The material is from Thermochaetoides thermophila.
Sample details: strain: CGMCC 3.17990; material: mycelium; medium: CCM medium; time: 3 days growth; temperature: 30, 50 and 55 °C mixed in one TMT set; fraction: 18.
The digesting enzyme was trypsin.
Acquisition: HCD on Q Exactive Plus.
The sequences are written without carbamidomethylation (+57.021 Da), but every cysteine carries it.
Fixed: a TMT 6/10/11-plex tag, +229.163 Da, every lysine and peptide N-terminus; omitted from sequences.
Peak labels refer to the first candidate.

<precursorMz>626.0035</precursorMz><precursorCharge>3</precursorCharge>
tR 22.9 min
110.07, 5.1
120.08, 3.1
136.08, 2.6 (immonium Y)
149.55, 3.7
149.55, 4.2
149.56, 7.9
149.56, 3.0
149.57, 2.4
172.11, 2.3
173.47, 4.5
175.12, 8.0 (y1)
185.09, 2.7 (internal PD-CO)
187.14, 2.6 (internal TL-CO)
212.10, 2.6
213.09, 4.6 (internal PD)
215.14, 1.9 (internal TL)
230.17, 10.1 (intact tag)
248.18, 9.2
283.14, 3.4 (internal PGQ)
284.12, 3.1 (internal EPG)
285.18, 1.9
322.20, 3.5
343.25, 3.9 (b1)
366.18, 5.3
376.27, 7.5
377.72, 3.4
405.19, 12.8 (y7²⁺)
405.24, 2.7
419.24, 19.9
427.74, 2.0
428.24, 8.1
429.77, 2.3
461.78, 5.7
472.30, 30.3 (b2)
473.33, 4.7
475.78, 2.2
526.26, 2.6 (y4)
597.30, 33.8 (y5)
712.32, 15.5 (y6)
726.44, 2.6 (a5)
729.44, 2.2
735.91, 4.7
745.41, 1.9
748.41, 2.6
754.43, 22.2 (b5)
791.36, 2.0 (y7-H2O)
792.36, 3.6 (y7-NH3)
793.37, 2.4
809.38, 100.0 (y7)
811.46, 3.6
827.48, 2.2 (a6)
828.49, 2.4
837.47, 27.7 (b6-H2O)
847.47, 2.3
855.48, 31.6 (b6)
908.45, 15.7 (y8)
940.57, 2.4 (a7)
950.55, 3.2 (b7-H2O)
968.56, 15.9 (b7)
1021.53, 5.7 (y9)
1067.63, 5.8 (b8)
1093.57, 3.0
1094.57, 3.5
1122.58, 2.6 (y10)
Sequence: LEPGQTLVPDASTYR (confidence 99%)
PTMs: only the fixed ones
Chemical formula: C80[13C]4H135N20[15N]O27
Precursor mass error: -2.9 ppm
Bonds covered: 10 of 14
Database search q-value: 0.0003
From protein: Putative ribosome assembly protein (CTHT_0072720, G0SFZ7)
Residues: 84-98
Precursor neutral mass: 1874.989 Da
Order not shown by the fragments: P3-Q5, S12-Y14